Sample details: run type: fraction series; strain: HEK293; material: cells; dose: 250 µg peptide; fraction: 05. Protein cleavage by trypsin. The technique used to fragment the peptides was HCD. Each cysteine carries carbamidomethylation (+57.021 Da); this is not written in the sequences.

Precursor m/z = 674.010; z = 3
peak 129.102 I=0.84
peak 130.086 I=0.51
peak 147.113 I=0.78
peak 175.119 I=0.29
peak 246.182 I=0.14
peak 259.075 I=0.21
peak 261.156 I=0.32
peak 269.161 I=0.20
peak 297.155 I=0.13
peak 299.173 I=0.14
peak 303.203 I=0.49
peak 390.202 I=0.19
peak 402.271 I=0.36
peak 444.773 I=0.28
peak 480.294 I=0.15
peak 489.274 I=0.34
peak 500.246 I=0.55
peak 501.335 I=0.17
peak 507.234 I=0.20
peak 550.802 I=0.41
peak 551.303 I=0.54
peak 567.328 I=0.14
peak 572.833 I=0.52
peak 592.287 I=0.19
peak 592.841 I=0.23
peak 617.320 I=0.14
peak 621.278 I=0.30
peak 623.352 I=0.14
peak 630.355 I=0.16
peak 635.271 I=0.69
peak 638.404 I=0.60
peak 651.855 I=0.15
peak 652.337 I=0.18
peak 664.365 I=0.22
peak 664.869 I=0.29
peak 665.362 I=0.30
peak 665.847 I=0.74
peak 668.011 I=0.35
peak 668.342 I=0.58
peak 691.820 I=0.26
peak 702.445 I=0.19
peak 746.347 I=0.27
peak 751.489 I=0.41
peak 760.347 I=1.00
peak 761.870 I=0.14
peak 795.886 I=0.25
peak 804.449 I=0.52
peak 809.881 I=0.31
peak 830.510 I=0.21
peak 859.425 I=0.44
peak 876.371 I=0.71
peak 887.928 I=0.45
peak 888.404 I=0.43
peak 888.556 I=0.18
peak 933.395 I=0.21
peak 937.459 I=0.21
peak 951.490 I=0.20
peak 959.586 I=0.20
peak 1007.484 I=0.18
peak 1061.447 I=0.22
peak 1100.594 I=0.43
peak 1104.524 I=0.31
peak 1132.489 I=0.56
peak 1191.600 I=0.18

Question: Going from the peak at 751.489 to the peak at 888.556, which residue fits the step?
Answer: The interval measures 137.067 and matches histidine (H), residue mass 137.059.

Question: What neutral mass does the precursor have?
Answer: 2019.008 Da, obtained as 3 × (m/z − 1.00728).

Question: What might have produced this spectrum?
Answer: RVEDSSSN(+0.98)GQAHIHVVGVK 0.99

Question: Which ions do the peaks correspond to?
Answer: 129.10: y1-H2O, 130.09: y1-NH3, 147.11: y1, 246.18: y2, 303.20: y3, 402.27: y4, 444.77: y8 2+, 480.29: y9 2+, 500.25: b4, 501.34: y5, 572.83: y11 2+, 630.36: y12 2+, 635.27: b12 2+, 638.40: y6, 664.87: y13-H2O 2+, 665.36: y13-NH3 2+, 668.01: prec-H2O 3+, 668.34: prec-NH3 3+, 691.82: b13 2+, 751.49: y7, 760.35: b14 2+, 809.88: b15 2+, 859.43: b16 2+, 876.37: b8, 887.93: b17 2+, 888.56: y8, 933.40: b9, 937.46: b18 2+, 959.59: y9, 1061.45: b10, 1132.49: b11

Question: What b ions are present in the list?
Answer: b4, b8, b9, b10, b11, b12, b13, b14, b15, b16, b17 and b18.

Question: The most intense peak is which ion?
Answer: mz=760.347; ion=b14 2+; description=the first 14 residues (RVEDSSSNGQAHIH), charge 2+